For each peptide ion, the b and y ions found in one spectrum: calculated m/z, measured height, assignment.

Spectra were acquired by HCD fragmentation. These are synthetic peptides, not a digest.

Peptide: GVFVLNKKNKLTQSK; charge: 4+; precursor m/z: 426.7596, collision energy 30
- 651.399   100 (y11++)
- 516.647   67 (y13+++)
- 467.624   39 (y12+++)
- 594.857   32 (y10++)
- 434.602   26 (y11+++)
- 700.933   18 (y12++)
- 157.097   18 (b2)
- 147.113   16 (y1)
- 537.835   13 (y9++)
- 576.335   11 (y5)
- 234.145   10 (y2)
- 818.473   5 (y7)
- 473.788   5 (y8++)
- 946.568   5 (y8)
- 409.740   4 (y7++)
- 362.203   4 (y3)
- 704.430   3 (y6)
- 304.166   2 (b3)
- 396.907   2 (y10+++)
- 1074.663   1 (y9)
- 779.459   1 (b14++)
- 352.719   1 (y6++)

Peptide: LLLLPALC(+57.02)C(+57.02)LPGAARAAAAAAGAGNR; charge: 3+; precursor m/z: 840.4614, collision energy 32
- 1034.020   100 (y22++)
- 227.175   58 (b2)
- 340.259   47 (b3)
- 893.433   16 (y19++)
- 676.861   15 (y16++)
- 1090.562   12 (y23++)
- 813.418   10 (y18++)
- 175.119   9 (y1)
- 949.975   9 (y20++)
- 985.494   8 (y21++)
- 1147.104   6 (y24++)
- 453.344   3 (b4)
- 628.334   3 (y15++)
- 733.403   2 (y17++)
- 829.427   2 (y10)
- 687.353   2 (y8)
- 758.390   2 (y9)
- 621.433   2 (b6)
- 545.279   1 (y6)
- 346.183   1 (y3)

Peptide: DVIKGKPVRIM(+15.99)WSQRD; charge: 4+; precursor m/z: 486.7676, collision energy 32
- 652.332   100 (y10++)
- 577.323   81 (y14+++)
- 744.891   78 (y12++)
- 539.628   59 (y13+++)
- 435.224   46 (y10+++)
- 134.045   35 (y1)
- 215.103   27 (b2)
- 505.237   18 (y4)
- 603.806   14 (y9++)
- 418.204   14 (y3)
- 808.938   13 (y13++)
- 554.272   10 (y8++)
- 627.374   8 (b11++)
- 691.316   8 (y5)
- 716.380   7 (y11++)
- 610.345   7 (y15+++)
- 641.398   6 (b6)
- 497.314   4 (b9++)
- 328.187   4 (b3)

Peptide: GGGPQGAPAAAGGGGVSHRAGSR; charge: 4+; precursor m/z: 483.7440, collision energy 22
- 549.282   100 (y12++)
- 520.771   32 (y11++)
- 390.203   31 (y13+++)
- 390.210   31 (y4)
- 584.800   27 (y13++)
- 469.911   26 (y16+++)
- 764.369   22 (b10)
- 366.523   19 (y12+++)
- 512.598   12 (y18+++)
- 492.260   12 (y10++)
- 413.882   12 (y14+++)
- 693.331   11 (b9)
- 620.319   9 (y14++)
- 397.183   7 (b5)
- 525.242   7 (b7)
- 347.516   6 (y11+++)
- 463.749   4 (y9++)
- 493.591   4 (y17+++)
- 835.406   3 (b11)
- 587.635   3 (y20+++)
- 655.837   3 (y15++)
- 555.284   3 (y19+++)
- 385.704   2 (y7++)
- 704.364   2 (y16++)
- 454.204   1 (b6)
- 622.294   1 (b8)
- 328.509   1 (y10+++)
- 437.561   1 (y15+++)
- 172.072   1 (b3)
- 606.642   1 (y21+++)
- 892.427   1 (b12)
- 269.124   1 (b4)
- 309.502   1 (y9+++)
- 115.050   1 (b2)

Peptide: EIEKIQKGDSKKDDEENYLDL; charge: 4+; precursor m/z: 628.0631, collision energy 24
- 628.846   100 (b11++)
- 247.129   84 (y2)
- 793.383   57 (b20+++)
- 717.346   55 (b18+++)
- 132.102   52 (y1)
- 755.041   40 (b19+++)
- 662.992   24 (b17+++)
- 993.984   8 (b17++)
- 521.282   6 (b9++)
- 243.134   6 (b2)
- 1075.516   6 (b18++)
- 360.213   4 (y3)
- 523.276   3 (y4)

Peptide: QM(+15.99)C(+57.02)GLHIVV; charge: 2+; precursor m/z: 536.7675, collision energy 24
- 478.228   100 (b8++)
- 428.694   96 (b7++)
- 372.152   54 (b6++)
- 217.155   43 (y2)
- 797.434   29 (y7)
- 118.086   27 (y1)
- 743.296   24 (b6)
- 856.380   19 (b7)
- 637.403   13 (y6)
- 467.298   8 (y4)
- 276.101   7 (b2)
- 580.382   4 (y5)
- 606.237   4 (b5)